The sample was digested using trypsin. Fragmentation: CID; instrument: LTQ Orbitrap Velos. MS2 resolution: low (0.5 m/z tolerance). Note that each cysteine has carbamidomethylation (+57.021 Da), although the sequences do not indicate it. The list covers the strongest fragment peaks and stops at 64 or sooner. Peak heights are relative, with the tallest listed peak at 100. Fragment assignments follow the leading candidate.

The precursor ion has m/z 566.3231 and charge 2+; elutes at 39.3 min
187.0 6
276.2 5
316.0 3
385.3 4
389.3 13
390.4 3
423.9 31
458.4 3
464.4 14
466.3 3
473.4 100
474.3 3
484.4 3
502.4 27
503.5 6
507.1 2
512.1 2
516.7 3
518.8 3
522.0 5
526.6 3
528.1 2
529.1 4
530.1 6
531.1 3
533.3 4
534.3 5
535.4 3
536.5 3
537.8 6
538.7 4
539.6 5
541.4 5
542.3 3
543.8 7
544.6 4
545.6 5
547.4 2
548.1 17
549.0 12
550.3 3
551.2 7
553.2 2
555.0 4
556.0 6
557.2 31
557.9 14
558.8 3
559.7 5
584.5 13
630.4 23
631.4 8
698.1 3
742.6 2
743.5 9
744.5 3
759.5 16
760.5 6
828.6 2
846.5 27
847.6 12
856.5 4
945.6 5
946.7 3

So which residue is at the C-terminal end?
Arginine (R).

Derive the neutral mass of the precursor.
1130.632 Da, found by subtracting 1.00728 from the m/z and multiplying the difference by 2.

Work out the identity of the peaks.
276.2: y2
389.3: y3
502.4: y4
630.4: y5
759.5: y6
846.5: y7
423.9: y7²⁺
945.6: y8
473.4: y8²⁺
187.0: b2
743.5: b7
856.5: b8
464.4: y8-H2O²⁺
557.2: precursor-H2O²⁺
390.4: y3 iso1
503.5: y4 iso1
631.4: y5 iso1
744.5: b7 iso1
760.5: y6 iso1
847.6: y7 iso1
946.7: y8 iso1

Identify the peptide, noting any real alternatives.
GEVSEKIITR, high, 85% or GEVSEKILTR, very low, 15%

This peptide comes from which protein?
Outer surface protein A (ospA, P0CL66), residues 130 to 139.

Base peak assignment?
The peak at m/z 473.4 is y8²⁺: the last 8 residues (VSEKIITR), charge 2+.

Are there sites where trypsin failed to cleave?
1 left uncut: after K6.